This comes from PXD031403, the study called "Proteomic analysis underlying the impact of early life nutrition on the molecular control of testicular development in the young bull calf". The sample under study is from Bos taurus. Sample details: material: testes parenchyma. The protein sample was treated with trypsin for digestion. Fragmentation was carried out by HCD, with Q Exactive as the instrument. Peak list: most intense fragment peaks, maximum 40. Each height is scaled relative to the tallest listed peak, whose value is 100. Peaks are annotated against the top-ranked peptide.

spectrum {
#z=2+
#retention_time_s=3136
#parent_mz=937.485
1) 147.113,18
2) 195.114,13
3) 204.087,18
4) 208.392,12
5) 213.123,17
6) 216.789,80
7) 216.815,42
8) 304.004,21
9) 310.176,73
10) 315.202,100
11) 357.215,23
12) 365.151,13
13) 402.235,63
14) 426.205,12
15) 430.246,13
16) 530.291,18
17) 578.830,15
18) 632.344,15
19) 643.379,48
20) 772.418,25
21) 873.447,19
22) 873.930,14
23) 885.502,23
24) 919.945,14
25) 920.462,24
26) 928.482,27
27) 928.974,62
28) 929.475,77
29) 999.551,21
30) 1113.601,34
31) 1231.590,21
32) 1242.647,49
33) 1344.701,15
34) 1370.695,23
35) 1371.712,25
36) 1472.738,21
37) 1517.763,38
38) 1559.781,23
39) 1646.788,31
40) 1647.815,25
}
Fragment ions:
ion	m/z
y1	147.113
y3	315.202
b3	357.215
y4	402.235
y5	530.291
b5	632.344
y6	643.379
y7	772.418
y15++	873.447
y8	885.502
parent-H2O++	928.482
parent-NH3++	928.974
parent-NH3++ M+1	929.475
y9	999.551
y10	1113.601
b10	1231.590
y11	1242.647
b11	1344.701
y12	1370.695
b12	1472.738
y13	1517.763
b13	1559.781
y14	1646.788
Interpretation: KVEFQENNIELQSPAK, high
Theoretical neutral mass: 1872.9581 Da | Explained intensity: 65% | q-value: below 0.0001 | Species: Bos taurus | Measured neutral mass: 1872.955 Da